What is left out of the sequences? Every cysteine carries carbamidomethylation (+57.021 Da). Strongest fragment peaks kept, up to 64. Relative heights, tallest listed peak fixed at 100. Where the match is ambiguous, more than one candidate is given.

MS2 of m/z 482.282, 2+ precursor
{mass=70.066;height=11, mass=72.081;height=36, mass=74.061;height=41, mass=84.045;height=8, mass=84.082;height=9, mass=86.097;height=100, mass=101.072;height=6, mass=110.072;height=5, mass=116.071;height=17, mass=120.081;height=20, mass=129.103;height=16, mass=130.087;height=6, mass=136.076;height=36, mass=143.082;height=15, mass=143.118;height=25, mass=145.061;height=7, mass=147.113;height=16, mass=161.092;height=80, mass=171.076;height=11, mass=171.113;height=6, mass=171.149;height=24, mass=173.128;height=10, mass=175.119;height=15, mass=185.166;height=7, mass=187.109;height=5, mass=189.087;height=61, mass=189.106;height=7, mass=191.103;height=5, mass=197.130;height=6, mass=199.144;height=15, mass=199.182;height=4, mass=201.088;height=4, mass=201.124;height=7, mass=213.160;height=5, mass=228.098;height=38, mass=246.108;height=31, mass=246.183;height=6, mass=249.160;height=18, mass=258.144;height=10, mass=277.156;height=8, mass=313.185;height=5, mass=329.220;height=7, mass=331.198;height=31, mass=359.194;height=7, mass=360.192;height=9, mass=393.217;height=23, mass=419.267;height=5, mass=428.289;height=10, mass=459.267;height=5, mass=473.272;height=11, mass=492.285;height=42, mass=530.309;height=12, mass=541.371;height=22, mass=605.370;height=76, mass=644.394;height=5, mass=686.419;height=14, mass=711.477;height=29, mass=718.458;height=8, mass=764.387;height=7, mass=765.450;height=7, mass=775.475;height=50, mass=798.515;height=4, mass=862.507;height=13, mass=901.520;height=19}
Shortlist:
- TSGILVM(+15.99)VK (99%)
Modified residues: oxidation on M7; Elemental formula: C42H78N10O13S; Intensity explained: 72%; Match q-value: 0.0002; Order taken from the database: none
Fragment ions: {"147.113": "y(1)", "246.183": "y(2)", "393.217": "y(3)", "492.285": "y(4)", "605.370": "y(5)", "718.458": "y(6)", "775.475": "y(7)", "862.507": "y(8)", "189.087": "b(2)", "246.108": "b(3)", "359.194": "b(4)", "129.103": "y(1)-H2O", "130.087": "y(1)-NH3", "329.220": "y(3)-CH4SO", "428.289": "y(4)-CH4SO", "541.371": "y(5)-CH4SO", "711.477": "y(7)-CH4SO", "171.076": "b(2)-H2O", "228.098": "b(3)-H2O", "74.061": "a(1)", "161.092": "a(2)", "331.198": "a(4)", "473.272": "p-H2O²⁺", "143.118": "int. GI-CO", "145.061": "int. SG", "171.113": "int. GI", "185.166": "int. LV-CO", "213.160": "int. LV", "258.144": "int. SGI", "459.267": "int. LVM(+15.99)V", "72.081": "V immonium", "84.082": "K-NH3 immonium", "86.097": "L/I immonium"}

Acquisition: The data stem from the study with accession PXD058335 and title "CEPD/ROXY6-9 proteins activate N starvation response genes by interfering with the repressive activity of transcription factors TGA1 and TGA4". Material from Arabidopsis thaliana was analysed. Experimental condition: strain: Col-0; material: root; treatment: biotin 150 µM, 1 h; extract: streptavidin pull-down of biotinylated proteins. Proteins were digested with trypsin. Spectra from Q Exactive HF. Where isotope peaks gave a fragment's charge, it was converted to its singly charged m/z.